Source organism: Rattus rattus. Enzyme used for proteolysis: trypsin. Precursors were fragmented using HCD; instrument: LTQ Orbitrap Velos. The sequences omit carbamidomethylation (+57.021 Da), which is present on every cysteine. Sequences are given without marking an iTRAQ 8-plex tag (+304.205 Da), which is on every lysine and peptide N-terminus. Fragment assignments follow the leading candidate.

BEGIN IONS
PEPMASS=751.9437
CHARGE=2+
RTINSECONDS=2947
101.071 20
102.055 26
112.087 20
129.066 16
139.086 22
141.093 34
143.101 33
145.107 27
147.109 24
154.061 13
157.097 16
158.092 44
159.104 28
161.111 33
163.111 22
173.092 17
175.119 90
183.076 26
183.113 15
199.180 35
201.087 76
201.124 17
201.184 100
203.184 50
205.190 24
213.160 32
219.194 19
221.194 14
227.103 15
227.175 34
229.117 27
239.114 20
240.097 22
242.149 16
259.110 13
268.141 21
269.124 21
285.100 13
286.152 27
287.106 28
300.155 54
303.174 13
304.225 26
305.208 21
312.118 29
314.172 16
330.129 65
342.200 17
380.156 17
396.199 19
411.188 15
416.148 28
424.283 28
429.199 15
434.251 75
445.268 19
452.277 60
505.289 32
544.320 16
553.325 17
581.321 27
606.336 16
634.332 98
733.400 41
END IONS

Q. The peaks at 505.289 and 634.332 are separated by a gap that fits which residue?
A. Here the gap is 129.043, a match for glutamate (E) with its residue mass of 129.043.

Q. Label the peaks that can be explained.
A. 175.119 is y1; 303.174 is y2; 544.320 is y4; 434.251 is b1; 505.289 is b2; 634.332 is b3; 733.400 is b4; 158.092 is y1-NH3; 286.152 is y2-NH3; 606.336 is a3; 300.155 is internal AEV; 342.200 is internal EVL; 101.071 is immonium Q; 102.055 is immonium E; 112.087 is immonium R-NH3; 305.208 is intact tag

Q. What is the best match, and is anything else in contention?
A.
* EAEVLLLQQR	0.99

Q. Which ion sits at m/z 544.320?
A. Identity of m/z 544.320: y4 - the last 4 residues (LQQR), charge 1+.

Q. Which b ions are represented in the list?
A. b1, b2, b3 and b4.

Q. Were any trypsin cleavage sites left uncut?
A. Missed cleavages: none.